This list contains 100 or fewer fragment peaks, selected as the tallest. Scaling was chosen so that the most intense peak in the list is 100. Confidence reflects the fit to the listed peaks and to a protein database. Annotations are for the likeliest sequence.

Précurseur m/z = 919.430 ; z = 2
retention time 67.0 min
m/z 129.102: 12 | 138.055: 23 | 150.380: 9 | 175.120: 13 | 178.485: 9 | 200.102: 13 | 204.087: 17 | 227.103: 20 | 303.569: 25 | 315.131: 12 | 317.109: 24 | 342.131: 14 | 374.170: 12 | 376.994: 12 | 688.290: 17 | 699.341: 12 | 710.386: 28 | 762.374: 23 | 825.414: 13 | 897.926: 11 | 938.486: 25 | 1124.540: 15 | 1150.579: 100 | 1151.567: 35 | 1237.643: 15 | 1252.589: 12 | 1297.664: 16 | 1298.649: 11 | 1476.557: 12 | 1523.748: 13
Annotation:
175.12	y1
710.39	y6
825.41	y7
1150.58	y10
1523.75	y13
762.37	y13^2+
200.10	b2
315.13	b3
688.29	b6
227.10	internal PE
342.13	internal DPE
374.17	internal PEF
699.34	internal PEFPDL
What it could be:
- AQDPEFPDLN(deam)SAITYR | high
Monoisotopic mass: 1836.8530 Da
Matched intensity: 50%
Bonds covered: 6 of 15
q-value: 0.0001
Observed mass: 1836.845 Da

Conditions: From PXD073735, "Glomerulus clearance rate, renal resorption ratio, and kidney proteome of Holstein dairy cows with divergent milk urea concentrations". Sample origin: Bos taurus. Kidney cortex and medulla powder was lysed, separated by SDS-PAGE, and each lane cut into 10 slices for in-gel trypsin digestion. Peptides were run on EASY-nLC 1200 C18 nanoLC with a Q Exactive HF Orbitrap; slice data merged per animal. Sample details: strain: German Holstein; material: kidney cortex and medulla; medium: total mixed ration, 15% crude protein. Cleaved with trypsin. The measurements were made on Q Exactive HF.